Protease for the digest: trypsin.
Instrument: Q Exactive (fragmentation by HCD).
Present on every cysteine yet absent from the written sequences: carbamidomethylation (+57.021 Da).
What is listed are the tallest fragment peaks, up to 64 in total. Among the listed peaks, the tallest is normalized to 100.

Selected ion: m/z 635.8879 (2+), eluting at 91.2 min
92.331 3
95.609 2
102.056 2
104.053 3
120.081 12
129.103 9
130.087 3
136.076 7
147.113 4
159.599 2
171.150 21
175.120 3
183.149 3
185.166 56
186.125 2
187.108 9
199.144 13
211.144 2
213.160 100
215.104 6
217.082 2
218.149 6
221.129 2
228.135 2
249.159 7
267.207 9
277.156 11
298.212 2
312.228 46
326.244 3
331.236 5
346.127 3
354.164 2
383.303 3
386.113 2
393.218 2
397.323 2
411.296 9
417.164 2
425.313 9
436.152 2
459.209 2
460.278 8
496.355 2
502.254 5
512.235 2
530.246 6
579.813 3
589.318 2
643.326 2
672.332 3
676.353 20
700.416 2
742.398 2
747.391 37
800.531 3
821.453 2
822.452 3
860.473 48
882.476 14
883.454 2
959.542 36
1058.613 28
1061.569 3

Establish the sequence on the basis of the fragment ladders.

Charge 2+ and m/z 635.8879 put the neutral mass of the precursor at 1269.761 Da.

Reading the y ions from the C-terminus, with water plus a proton (19.018) as the start:
y1 147.113: +128.095 = K
y2 218.149: +71.036 = A
y3 331.236: +113.087 = L/I
y4 460.278: +129.042 = E
y5 589.318: +129.040 = E
y6 676.353: +87.035 = S
y7 747.391: +71.038 = A
y8 860.473: +113.082 = L/I
y9 959.542: +99.069 = V
y10 1058.613: +99.071 = V
Last y ion to whole peptide (MH+): 212.16 = possibly L/I + V (order not shown)

b series | from N-terminus | start H+ (1.007):
b2 213.160: +212.153 = possibly L/I + V (order not shown)
b3 312.228: +99.068 = V
b4 411.296: +99.068 = V

What the steps support is <gap 212.153>VVLASEELAK; they leave the rest open. Leu and Ile weigh the same, so both are written L.

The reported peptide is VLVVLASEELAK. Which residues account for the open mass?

Gap 212.153 -> VL (212.152)
The whole peptide comes to 1269.754 Da, against 1269.761 measured.

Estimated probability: 99%
Fragment assignments:
y1	147.113
y2	218.149
y3	331.236
y4	460.278
y5	589.318
y6	676.353
y7	747.391
y8	860.473
y9	959.542
y10	1058.613
b2	213.160
b3	312.228
b4	411.296
y1-H2O	129.103
y1-NH3	130.087
a2	185.166
a4	383.303
int(VV-CO)	171.150
int(VV)	199.144
int(SE)	217.082
int(SEE)	346.127
int(ASEE)	417.164
int(LVVL)	425.313
int(SEEL)	459.209
immonium E	102.056